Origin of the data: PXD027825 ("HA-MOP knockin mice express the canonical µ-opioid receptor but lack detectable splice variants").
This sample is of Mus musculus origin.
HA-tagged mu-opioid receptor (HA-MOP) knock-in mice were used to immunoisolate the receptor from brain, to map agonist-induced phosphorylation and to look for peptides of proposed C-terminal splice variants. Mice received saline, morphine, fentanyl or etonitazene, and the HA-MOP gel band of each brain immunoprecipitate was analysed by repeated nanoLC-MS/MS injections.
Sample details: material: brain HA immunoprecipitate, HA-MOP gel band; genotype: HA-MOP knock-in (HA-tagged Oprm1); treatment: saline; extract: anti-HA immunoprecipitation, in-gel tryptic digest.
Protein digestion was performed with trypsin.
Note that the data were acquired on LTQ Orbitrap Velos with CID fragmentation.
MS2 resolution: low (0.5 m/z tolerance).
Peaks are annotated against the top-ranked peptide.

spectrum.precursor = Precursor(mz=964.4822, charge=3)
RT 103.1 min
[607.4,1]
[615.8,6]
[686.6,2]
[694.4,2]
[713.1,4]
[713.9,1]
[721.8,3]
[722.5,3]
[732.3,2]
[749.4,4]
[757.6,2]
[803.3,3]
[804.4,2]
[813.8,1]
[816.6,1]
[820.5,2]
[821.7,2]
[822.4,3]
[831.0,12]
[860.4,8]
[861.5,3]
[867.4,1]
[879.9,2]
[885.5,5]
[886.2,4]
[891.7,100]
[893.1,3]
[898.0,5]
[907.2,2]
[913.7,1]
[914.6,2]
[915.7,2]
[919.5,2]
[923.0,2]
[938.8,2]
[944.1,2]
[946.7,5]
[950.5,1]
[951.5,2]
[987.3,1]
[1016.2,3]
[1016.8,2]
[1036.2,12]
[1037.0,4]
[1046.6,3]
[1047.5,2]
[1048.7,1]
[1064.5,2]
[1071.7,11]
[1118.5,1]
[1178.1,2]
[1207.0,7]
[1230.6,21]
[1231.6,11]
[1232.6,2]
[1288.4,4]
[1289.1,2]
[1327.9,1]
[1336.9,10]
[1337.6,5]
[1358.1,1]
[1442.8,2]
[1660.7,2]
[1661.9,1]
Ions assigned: 860.4 is y8; 1230.6 is y11 +PSW; 615.8 is y11^2; 1036.2 is y19^2; 1071.7 is y20^2 +A; 1178.1 is y22^2 +NV; 1288.4 is y24^2 +YG; 1336.9 is y25^2 +P; 891.7 is y25^3; 749.4 is b7; 831.0 is b16^2; 923.0 is b18^2 +PS; 1016.2 is b19^2 +W; 732.3 is b7-NH3; 803.3 is b8-NH3; 804.4 is b8-NH3 M+1; 861.5 is y8 M+1; 1231.6 is y11 M+1
Best candidate: AFPYGNVAFPHLTSSAPSWPSLVDTTK selected as M+1
Conf.: 85%
Other contenders: none of these (15%)
Bonds covered: 8 of 26 | Protein's organism: Mus musculus | Residues whose order the peaks leave open: A1-F2, Y4-G5, N6-V7, F9-A16, P17-S18, P20-K27